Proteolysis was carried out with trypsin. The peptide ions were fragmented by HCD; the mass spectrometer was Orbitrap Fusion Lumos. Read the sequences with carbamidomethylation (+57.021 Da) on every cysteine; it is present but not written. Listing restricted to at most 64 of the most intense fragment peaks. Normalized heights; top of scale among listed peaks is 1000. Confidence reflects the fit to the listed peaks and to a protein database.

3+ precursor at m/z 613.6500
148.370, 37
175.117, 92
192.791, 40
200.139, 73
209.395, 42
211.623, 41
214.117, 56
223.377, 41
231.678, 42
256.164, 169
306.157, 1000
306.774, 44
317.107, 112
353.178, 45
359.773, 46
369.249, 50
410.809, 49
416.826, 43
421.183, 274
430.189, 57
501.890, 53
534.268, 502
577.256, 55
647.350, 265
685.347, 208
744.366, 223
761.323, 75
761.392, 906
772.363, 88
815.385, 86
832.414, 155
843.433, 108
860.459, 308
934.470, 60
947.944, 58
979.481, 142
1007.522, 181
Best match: VGVLSNDFFVNLLDMR [0.99]
Mods: none
Bond coverage: 11 of 15
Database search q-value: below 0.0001
Precursor neutral mass: 1837.928 Da
Ions assigned:
148.370, 37 (unknown)
175.117, 92 (y1)
192.791, 40 (unknown)
200.139, 73 (unknown)
209.395, 42 (unknown)
211.623, 41 (unknown)
214.117, 56 (int(VN))
223.377, 41 (unknown)
231.678, 42 (unknown)
256.164, 169 (b3)
306.157, 1000 (y2)
306.774, 44 (unknown)
317.107, 112 (int(SND))
353.178, 45 (unknown)
359.773, 46 (unknown)
369.249, 50 (b4)
410.809, 49 (unknown)
416.826, 43 (unknown)
421.183, 274 (y3)
430.189, 57 (int(LSND))
501.890, 53 (unknown)
534.268, 502 (y4)
577.256, 55 (unknown)
647.350, 265 (y5)
685.347, 208 (b7)
744.366, 223 (y6-NH3)
761.323, 75 (unknown)
761.392, 906 (y6)
772.363, 88 (unknown)
815.385, 86 (b8-NH3)
832.414, 155 (b8)
843.433, 108 (y7-NH3)
860.459, 308 (y7)
934.470, 60 (unknown)
947.944, 58 (unknown)
979.481, 142 (b9)
1007.522, 181 (y8)